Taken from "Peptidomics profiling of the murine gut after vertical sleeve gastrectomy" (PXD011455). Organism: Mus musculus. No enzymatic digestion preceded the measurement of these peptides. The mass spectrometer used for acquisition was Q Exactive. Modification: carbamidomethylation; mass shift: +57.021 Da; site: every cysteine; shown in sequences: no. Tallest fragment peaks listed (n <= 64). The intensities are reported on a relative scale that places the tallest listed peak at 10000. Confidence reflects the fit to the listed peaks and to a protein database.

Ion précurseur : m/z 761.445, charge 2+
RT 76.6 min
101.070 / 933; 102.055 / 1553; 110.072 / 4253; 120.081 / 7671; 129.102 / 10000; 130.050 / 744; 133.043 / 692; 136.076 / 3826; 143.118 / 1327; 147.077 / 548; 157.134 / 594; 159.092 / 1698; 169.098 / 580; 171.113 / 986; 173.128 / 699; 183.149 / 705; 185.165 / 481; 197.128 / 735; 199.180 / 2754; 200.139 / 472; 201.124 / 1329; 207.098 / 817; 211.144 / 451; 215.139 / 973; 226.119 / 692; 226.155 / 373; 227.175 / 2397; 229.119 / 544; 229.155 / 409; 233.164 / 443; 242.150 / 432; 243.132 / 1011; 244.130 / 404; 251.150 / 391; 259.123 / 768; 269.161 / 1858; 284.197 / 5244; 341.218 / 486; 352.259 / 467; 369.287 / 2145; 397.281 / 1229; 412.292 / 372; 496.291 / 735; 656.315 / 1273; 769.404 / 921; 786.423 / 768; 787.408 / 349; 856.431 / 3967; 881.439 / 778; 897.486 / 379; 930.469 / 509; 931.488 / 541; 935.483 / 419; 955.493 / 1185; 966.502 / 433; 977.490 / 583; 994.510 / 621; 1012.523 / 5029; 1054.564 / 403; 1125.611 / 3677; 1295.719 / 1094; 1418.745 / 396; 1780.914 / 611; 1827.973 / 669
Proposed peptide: LLGILGVSICGGIHL
Confidence: very strong, 99%
Calculated mass: 1520.8749 Da; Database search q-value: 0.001; Protein match: Gastrokine-2 (Gkn2, Q9CQS6); Position in protein: 170-184; Order not shown by the fragments: G11-I13, H14-L15
Matched peaks: H immonium 110.072 | C(cam) immonium 133.043 | internal LG-CO 143.118 | internal LG 171.113 | internal SI-CO 173.128 | a2 199.180 | internal SI 201.124 | internal GVS-H2O 226.119 | b2 227.175 | internal GVS 244.130 | y2-H2O 251.150 | y2 269.161 | b3 284.197 | internal GILG 341.218 | a4 369.287 | b4 397.281 | y5 496.291 | y6 656.315 | y7 769.404 | y8 856.431 | y9 955.493 | y10-H2O 994.510 | y10 1012.523 | y11 1125.611 | y13 1295.719